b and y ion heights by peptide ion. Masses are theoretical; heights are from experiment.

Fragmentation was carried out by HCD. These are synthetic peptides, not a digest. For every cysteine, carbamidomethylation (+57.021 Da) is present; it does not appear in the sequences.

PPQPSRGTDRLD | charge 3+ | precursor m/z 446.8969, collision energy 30
134.045, 2 = y1
195.113, 1 = b2
323.171, 1 = b3
403.230, 4 = y3
508.760, 40 = y9(2+)
572.789, 14 = y10(2+)
621.315, 100 = y11(2+)
676.326, 2 = y6

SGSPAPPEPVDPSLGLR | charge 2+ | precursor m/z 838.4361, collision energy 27
329.146, 1 = b4
400.183, 9 = b5
497.235, 2 = b6
638.848, 100 = y12(2+)
642.393, 12 = y6
722.893, 11 = y14(2+)
757.420, 2 = y7
766.409, 3 = y15(2+)
953.541, 9 = y9
1034.479, 2 = b11
1179.637, 6 = y11
1276.690, 18 = y12
1347.727, 1 = y13

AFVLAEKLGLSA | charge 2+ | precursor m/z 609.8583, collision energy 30
177.087, 21 = y2
219.113, 100 = b2
318.181, 58 = b3
431.265, 8 = b4
451.271, 4 = y9(2+)
460.277, 5 = y5
500.806, 2 = y10(2+)
502.302, 5 = b5
588.372, 13 = y6
631.345, 3 = b6
717.414, 28 = y7
788.451, 69 = y8
872.524, 3 = b8
901.535, 50 = y9
929.545, 6 = b9
1000.604, 14 = y10
1042.630, 4 = b10

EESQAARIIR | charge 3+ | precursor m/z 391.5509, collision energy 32
175.119, 24 = y1
259.092, 1 = b2
279.198, 4 = y4(2+)
288.203, 7 = y2
314.716, 18 = y5(2+)
350.235, 62 = y6(2+)
401.287, 10 = y3
414.264, 22 = y7(2+)
457.780, 100 = y8(2+)
522.301, 12 = y9(2+)
699.462, 2 = y6

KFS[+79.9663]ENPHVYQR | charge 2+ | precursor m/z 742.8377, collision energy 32
175.119, 15 = y1
276.171, 30 = b2
303.178, 8 = y2
351.688, 4 = y5(2+)
400.214, 14 = y6(2+)
443.169, 2 = b3
457.236, 3 = y7(2+)
466.241, 35 = y3
521.757, 2 = y8(2+)
565.309, 21 = y4
605.256, 4 = y9(2+)
686.255, 7 = b5
702.368, 13 = y5
799.421, 100 = y6
913.464, 35 = y7
920.366, 2 = b7
1019.435, 3 = b8
1042.506, 40 = y8
1209.505, 4 = y9

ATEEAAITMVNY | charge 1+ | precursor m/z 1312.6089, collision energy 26
296.124, 10 = y2
395.193, 8 = y3
431.177, 11 = b4
502.214, 27 = b5
526.233, 3 = y4
573.251, 100 = b6
627.281, 15 = y5
686.336, 84 = b7
740.365, 13 = y6
811.402, 5 = y7
918.424, 39 = b9
1017.492, 48 = b10
1131.535, 8 = b11

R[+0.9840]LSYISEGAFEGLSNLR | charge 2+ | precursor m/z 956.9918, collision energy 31
175.119, 5 = y1
271.176, 16 = b2
288.203, 3 = y2
358.208, 9 = b3
402.246, 4 = y3
489.278, 15 = y4
521.272, 4 = b4
602.362, 3 = y5
634.356, 1 = b5
640.318, 1 = y12(2+)
659.383, 27 = y6
788.426, 17 = y7
935.495, 33 = y8
1006.532, 13 = y9
1063.553, 54 = y10
1192.596, 24 = y11
1279.628, 100 = y12
1392.712, 25 = y13
1555.775, 8 = y14
1642.807, 15 = y15

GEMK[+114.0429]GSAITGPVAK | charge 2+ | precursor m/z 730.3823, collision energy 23
147.113, 5 = y1
187.071, 4 = b2
218.150, 9 = y2
318.112, 4 = b3
414.271, 6 = y4
471.293, 16 = y5
560.250, 45 = b4
571.830, 38 = y11(2+)
572.340, 42 = y6
617.271, 8 = b5
637.350, 76 = y12(2+)
657.330, 2 = b13(2+)
685.424, 15 = y7
701.872, 12 = y13(2+)
704.303, 6 = b6
756.461, 14 = y8
775.340, 9 = b7
843.493, 17 = y9
888.424, 20 = b8
900.515, 100 = y10
989.472, 11 = b9
1046.494, 5 = b10
1142.653, 11 = y11
1242.615, 6 = b12
1273.693, 2 = y12
1313.652, 5 = b13

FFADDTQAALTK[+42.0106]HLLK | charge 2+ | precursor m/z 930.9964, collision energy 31
147.113, 22 = y1
260.197, 25 = y2
295.144, 100 = b2
366.181, 11 = b3
373.281, 21 = y3
481.208, 10 = b4
510.340, 52 = y4
596.235, 18 = b5
680.445, 22 = y5
781.493, 53 = y6
783.928, 13 = y14(2+)
894.577, 52 = y7
896.378, 8 = b8
965.614, 78 = y8
1036.651, 79 = y9
1164.710, 40 = y10
1265.758, 32 = y11
1380.785, 18 = y12
1495.812, 25 = y13
1566.849, 22 = y14

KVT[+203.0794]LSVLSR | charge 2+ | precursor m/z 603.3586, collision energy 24
175.119, 8 = y1
228.171, 95 = b2
375.235, 13 = y3
474.303, 16 = y4
561.336, 97 = y5
674.420, 71 = y6
978.547, 100 = y7
1077.615, 97 = y8

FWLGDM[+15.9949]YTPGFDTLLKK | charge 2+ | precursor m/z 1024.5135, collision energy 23
147.113, 11 = y1
275.208, 8 = y2
334.155, 34 = b2
447.239, 10 = b3
602.424, 13 = y5
619.287, 14 = b5
715.373, 7 = y12(2+)
717.451, 8 = y6
801.398, 39 = y14(2+)
857.940, 96 = y15(2+)
950.979, 20 = y16(2+)
951.461, 15 = b16(2+)
1018.593, 100 = y9
1030.434, 28 = b8
1119.641, 30 = y10
1282.704, 10 = y11
1429.740, 13 = y12
1601.788, 27 = y14
1714.872, 13 = y15